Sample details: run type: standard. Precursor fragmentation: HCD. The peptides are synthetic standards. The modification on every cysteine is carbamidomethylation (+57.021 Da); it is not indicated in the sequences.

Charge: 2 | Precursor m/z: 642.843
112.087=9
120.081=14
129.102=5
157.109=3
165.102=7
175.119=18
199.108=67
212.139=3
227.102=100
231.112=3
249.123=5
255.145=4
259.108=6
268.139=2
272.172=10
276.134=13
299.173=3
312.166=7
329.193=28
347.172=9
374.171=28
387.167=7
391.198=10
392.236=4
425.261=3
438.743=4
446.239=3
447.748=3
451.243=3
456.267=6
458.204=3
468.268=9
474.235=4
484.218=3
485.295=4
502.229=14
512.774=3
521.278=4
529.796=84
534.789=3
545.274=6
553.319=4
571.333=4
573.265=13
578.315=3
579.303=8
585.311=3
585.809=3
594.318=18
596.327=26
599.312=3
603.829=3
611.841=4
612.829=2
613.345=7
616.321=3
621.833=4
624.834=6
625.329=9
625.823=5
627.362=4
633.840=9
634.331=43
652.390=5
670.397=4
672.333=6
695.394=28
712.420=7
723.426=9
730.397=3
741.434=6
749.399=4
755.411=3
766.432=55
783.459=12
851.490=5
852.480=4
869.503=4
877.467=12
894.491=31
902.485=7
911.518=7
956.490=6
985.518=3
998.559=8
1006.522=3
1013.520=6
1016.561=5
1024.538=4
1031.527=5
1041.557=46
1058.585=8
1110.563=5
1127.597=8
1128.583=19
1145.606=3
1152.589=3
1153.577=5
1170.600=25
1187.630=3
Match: PEFQAVQRGPR
Confidence in the match: 0.99
PTMs: none | Elemental formula: C56H89N19O16 | Calculated monoisotopic mass: 1283.6735 Da | Stretches of unproven order: none
Fragment annotation: y1 (175.119); y2 (272.172); y3 (329.193); y4 (485.295); y6 (712.420); y7 (783.459); y7(2+) (392.236); y8 (911.518); y8(2+) (456.267); y9 (1058.585); y9(2+) (529.796); y10 (1187.630); y10(2+) (594.318); b2 (227.102); b3 (374.171); b4 (502.229); b5 (573.265); b6 (672.333); b8 (956.490); b9 (1013.520); b10 (1110.563); y1-H2O (157.109); y2-NH3 (255.145); y3-NH3 (312.166); y4-NH3 (468.268); y5-NH3 (596.327); y6-NH3 (695.394); y7-NH3 (766.432); y8-NH3 (894.491); y8-NH3(2+) (447.748); y9-NH3 (1041.557); y9-NH3(2+) (521.278); y10-NH3 (1170.600); y10-H2O(2+) (585.311); y10-NH3(2+) (585.809); b4-H2O (484.218); a2 (199.108); a4 (474.235); a5 (545.274); a9 (985.518); prec-H2O(2+) (633.840); prec-NH3(2+) (634.331); int(FQ) (276.134); int(QAV) (299.173); int(FQA) (347.172); int(FQAV) (446.239); imm. R-NH3 (112.087); imm. F (120.081)